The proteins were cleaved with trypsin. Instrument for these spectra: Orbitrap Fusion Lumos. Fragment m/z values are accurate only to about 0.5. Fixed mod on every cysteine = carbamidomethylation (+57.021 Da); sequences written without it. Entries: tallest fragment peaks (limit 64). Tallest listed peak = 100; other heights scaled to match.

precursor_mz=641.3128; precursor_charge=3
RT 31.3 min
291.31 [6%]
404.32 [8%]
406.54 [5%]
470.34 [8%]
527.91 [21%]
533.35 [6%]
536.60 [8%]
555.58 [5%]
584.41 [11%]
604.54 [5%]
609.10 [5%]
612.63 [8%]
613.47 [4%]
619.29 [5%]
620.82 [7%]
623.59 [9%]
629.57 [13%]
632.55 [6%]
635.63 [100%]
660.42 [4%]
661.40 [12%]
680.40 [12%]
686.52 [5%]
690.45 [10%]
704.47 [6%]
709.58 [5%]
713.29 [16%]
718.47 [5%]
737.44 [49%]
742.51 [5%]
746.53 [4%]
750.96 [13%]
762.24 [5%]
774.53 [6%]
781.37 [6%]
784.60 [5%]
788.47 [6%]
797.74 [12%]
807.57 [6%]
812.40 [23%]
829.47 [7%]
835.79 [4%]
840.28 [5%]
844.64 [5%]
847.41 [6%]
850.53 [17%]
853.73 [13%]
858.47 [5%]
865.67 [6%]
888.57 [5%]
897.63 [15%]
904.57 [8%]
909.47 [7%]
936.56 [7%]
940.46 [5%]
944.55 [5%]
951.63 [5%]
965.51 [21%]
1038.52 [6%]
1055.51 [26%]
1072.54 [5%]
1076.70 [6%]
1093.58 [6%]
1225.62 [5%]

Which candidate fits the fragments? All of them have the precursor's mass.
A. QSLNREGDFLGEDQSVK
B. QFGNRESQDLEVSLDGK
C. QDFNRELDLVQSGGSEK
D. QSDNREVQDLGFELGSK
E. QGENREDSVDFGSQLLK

Selected: D, QSDNREVQDLGFELGSK. Matched b and y fragment ions: 6 for A, 3 for B, 6 for C, 16 for D and 5 for E.

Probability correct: 99%
Explained peaks: {"291.31": "y(3)", "404.32": "y(4)", "527.91": "b(9)-H2O^2", "533.35": "y(5)", "536.60": "b(9)^2", "584.41": "b(10)-H2O^2 or b(5)-NH3", "635.63": "parent-H2O^3", "661.40": "y(12)^2", "680.40": "y(6)", "713.29": "b(6)-NH3", "737.44": "y(7)", "750.96": "b(13)-H2O^2", "812.40": "b(7)-NH3", "829.47": "b(7)", "850.53": "y(8)", "853.73": "y(15)^2", "897.63": "y(16)^2", "940.46": "b(8)-NH3", "965.51": "y(9)", "1055.51": "b(9)-NH3", "1072.54": "b(9)", "1093.58": "y(10)", "1225.62": "b(11)-NH3"}